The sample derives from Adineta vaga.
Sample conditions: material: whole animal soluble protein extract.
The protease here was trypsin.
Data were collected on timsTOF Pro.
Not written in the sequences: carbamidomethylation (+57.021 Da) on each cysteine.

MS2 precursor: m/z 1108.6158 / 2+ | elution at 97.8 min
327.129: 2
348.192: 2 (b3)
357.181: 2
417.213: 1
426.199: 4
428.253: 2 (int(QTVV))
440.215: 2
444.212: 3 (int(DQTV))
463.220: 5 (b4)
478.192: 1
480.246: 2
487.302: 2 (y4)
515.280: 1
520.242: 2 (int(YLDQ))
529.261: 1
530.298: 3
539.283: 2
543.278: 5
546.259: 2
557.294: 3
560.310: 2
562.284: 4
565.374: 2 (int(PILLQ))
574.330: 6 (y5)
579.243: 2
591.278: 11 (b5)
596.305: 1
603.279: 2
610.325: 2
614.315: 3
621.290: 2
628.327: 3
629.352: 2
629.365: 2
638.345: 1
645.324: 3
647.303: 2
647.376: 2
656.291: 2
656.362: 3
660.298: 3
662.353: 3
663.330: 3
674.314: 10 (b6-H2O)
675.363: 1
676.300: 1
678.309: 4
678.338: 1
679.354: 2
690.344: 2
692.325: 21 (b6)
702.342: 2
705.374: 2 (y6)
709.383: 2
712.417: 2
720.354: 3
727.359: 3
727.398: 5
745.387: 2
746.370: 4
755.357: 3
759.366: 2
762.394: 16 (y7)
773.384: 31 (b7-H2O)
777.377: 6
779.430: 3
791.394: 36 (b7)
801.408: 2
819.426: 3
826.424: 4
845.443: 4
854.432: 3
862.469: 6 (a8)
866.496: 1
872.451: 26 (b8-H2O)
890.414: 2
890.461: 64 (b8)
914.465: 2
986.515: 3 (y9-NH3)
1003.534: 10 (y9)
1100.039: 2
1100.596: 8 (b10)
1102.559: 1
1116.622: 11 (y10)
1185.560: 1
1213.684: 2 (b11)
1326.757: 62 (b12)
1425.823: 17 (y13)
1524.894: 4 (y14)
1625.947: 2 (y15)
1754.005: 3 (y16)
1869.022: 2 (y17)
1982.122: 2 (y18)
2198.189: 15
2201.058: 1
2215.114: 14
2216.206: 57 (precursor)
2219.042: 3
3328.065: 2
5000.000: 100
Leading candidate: AYLDQTVVPILLQGMSQLAR
Match probability: 0.50
Close rivals: AYLDQTVVPILLQGMSQIAR [0.50]
Neutral mass: 2215.217 Da